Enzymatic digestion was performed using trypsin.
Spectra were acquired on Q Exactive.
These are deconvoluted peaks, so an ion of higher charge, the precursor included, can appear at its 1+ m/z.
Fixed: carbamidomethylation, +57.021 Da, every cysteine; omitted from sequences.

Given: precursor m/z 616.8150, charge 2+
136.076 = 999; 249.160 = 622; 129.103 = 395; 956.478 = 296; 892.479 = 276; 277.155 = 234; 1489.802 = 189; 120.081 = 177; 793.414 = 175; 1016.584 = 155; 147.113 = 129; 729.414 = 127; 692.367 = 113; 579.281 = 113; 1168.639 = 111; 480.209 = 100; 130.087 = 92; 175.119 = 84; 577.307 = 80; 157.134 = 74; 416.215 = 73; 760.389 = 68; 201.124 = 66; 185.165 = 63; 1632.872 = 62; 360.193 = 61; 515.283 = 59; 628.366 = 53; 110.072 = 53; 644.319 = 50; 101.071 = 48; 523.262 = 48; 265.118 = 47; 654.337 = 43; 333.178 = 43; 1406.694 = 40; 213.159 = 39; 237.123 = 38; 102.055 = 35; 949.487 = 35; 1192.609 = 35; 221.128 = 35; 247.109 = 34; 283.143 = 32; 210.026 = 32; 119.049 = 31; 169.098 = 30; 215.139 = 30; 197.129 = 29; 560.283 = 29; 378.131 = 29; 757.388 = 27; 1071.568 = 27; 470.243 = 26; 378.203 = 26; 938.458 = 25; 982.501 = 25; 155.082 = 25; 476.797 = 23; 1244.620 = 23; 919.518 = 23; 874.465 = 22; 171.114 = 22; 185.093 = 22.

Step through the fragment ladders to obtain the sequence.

Precursor at m/z 616.8150 and 2+, hence neutral mass 1231.615 Da.

Series: y; read from: C-terminus; start: water plus a proton (19.018):
y1 147.113: +128.095 = K
y ion 333.178: +186.065 = a gap that could be W, or A + D, or E + G
y ion 480.209: +147.031 = M(+15.99)
y ion 579.281: +99.072 = V
y ion 692.367: +113.086 = L/I
y ion 793.414: +101.047 = T
y ion 956.478: +163.064 = Y
Subtracting the last y ion from MH+: 276.14 = a gap that could be L/I + Y

These steps get as far as (276.14 Da)YTLVM[Oxidation](186.065 Da)K, leaving the gaps open. I and L are not distinguished.

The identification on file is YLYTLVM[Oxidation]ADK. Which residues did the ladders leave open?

276.14 = YL (calculated 276.147)
186.065 = AD (calculated 186.064)
Whole peptide: calculated 1231.616 Da, measured 1231.615.

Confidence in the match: 99%
Fragment annotation:
129.103: y1-H2O+
130.087: y1-NH3+
136.076: imm. Y
147.113: y1+
185.165: internal-LV-CO
197.129: internal-TL-H2O
213.159: internal-LV
215.139: internal-TL
237.123: internal-YT-CO
247.109: internal-VM[Oxidation]
249.160: a2+
265.118: internal-YT
277.155: b2+
333.178: y3+
360.193: internal-LVM[Oxidation]
378.203: internal-LYT
416.215: y4-CH4SO+
480.209: y4+
515.283: y5-CH4SO+
579.281: y5+
628.366: y6-CH4SO+
692.367: y6+
729.414: y7-CH4SO+
793.414: y7+
892.479: y8-CH4SO+
938.458: y8-H2O+
956.478: y8+